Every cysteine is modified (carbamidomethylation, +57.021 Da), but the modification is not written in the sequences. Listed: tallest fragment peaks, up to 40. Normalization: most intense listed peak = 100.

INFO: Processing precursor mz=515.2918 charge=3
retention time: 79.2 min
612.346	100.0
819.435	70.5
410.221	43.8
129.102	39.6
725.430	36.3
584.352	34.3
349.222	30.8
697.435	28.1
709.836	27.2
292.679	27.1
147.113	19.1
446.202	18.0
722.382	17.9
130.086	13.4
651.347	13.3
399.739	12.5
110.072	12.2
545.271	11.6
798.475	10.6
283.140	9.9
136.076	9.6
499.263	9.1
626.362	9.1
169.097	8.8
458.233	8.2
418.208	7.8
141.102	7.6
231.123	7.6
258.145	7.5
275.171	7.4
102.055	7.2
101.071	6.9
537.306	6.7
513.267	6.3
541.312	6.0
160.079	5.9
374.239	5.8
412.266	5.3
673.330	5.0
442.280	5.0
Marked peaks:
147.113  y1+ +K
275.171  y2+ +Q
374.239  y3+ +V
537.306  y4+ +Y
651.347  y5+ +N
722.382  y6+ +A
819.435  y7+ +P
410.221  y7++
499.263  b5+
612.346  b6+ +I
725.430  b7+ +I
130.086  y1-NH3+
258.145  y2-NH3+
129.102  a2+
584.352  a6+
697.435  a7+
141.102  int(PA-CO)
169.097  int(PA)
283.140  int(PAN)
446.202  int(PANY)
545.271  int(PANYV)
673.330  int(PANYVQ)
101.071  Q immonium
102.055  E immonium
136.076  Y immonium
Top candidate: VGREGIIPANYVQK [secure, 99%]
Mods: none; Molecular formula: C69H114N20O20; Precursor error: +1.1 ppm; Intensity explained: 75%; Bond coverage: 9 of 13; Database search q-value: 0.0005; Protein's organism: Homo sapiens; Precursor neutral mass: 1542.854 Da

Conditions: The sample is from Homo sapiens. Sarkosyl-insoluble pellets dissolved in hexafluoroisopropanol, dried, reduced/alkylated in urea, digested with Lys-C then trypsin, desalted on C18/Poros R3 stage tips; label-free LC-MS/MS on Q Exactive Plus Orbitrap. Sample details: material: brain; extract: sarkosyl-insoluble fraction; clinical group: Parkinson's disease; method: label-free LC-MS/MS, Q Exactive Plus. Peptides were generated by digestion with trypsin. Acquired with HCD fragmentation.